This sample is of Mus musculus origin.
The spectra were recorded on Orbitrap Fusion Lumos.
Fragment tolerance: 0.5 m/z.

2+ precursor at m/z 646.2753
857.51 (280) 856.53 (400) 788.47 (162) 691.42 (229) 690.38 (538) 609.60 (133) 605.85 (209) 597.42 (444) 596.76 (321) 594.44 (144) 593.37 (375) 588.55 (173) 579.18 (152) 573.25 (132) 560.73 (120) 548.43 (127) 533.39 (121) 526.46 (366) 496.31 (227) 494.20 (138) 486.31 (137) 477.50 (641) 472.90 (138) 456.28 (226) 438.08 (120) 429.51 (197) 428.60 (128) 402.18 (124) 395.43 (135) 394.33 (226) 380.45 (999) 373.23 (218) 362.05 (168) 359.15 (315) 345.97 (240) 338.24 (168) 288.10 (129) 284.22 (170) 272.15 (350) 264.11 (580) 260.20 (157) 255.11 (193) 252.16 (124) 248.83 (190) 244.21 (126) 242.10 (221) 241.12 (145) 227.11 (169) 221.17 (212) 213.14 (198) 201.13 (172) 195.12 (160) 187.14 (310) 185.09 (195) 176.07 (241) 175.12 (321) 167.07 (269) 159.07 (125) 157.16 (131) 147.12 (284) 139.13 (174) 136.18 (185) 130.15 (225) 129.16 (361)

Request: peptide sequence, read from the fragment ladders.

The neutral mass of the precursor (m/z 646.2753, 2+) is 1290.536 Da.

Here is the y series, read from the C-terminus and starting from water plus a proton (19.018):
y1 175.12: +156.10 = R
y2 272.15: +97.03 = P
y3 359.15: +87.00 = S
y4 496.31: +137.16 = H
y5 593.37: +97.06 = P
y6 690.38: +97.01 = P
How far from the last y ion to MH+? 601.16 = an unresolved gap

Starting from a proton (1.007), the b series reads from the N-terminus:
b2 241.12: +240.11 = a gap that fits C + H (order open)
b3 338.24: +97.12 = P

Given the precursor mass, the b ion at 338.24 and the y ion at 690.38 break bonds that are 263.93 apart: a gap that fits T + Y (order open)

Reading, N- to C-terminus: {240.11}P{263.93}PPHSPR (unresolved stretches are given as masses).

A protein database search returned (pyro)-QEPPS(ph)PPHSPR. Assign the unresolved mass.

- (pyro)-QE: calculated 240.075, observed 240.11
- PS(ph): calculated 264.051, observed 263.93
Peptide mass: 1290.539 Da (calculated).

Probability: 99%
Annotated peaks:
157.16: y1-H2O
175.12: y1
213.14: a2
241.12: b2
255.11: y2-NH3
272.15: y2
338.24: b3
359.15: y3
380.45: y7-H3PO4++
477.50: y9-H3PO4++ or y8++
496.31: y4
526.46: y9++
593.37: y5
594.44: y5 isotope
597.42: prec-H3PO4++
690.38: y6
691.42: y6 isotope
856.53: y8-H3PO4